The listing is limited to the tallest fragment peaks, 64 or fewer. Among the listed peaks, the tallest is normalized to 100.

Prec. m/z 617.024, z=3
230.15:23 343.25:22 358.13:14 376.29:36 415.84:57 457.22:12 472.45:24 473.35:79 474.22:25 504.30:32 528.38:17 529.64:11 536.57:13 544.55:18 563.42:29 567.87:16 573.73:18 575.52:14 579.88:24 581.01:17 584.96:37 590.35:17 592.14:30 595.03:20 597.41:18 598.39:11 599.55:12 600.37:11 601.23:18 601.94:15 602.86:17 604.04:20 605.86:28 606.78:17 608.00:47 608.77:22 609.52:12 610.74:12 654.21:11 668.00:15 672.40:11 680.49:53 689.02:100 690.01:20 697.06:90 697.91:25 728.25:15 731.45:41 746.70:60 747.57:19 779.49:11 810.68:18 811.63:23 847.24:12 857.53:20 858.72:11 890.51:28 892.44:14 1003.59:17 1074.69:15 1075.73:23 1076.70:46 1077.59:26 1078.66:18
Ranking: {"NNEVSFSQIK(tmt)PK(tmt)": "99%"}
PTMs: a TMT 6/10/11-plex tag on K10 and a TMT 6/10/11-plex tag on K12 | Chemical formula: C77[13C]8H139N19[15N]2O24 | Theoretical neutral mass: 1848.0511 Da | Cleavages seen: 8 of 11 | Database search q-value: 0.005 | Protein match: Receptor-type tyrosine-protein phosphatase eta (PTPRJ, Q12913) | Stretches of unproven order: N1-E3, S5-F6
Interpreted peaks: 376.29 (y1), 473.35 (y2), 415.84 (y3++), 472.45 (y4++), 536.57 (y5++), 579.88 (y6++), 697.06 (y8++), 746.70 (y9++), 358.13 (b3), 457.22 (b4), 689.02 (b10++), 474.22 (y2 isotope)

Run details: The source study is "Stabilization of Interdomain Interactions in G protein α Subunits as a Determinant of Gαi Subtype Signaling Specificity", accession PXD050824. The sample under study is from Homo sapiens. Proteins were cut into peptides with trypsin. Data were collected with CID fragmentation on Orbitrap Fusion. Fragment m/z values are accurate only to about 0.5.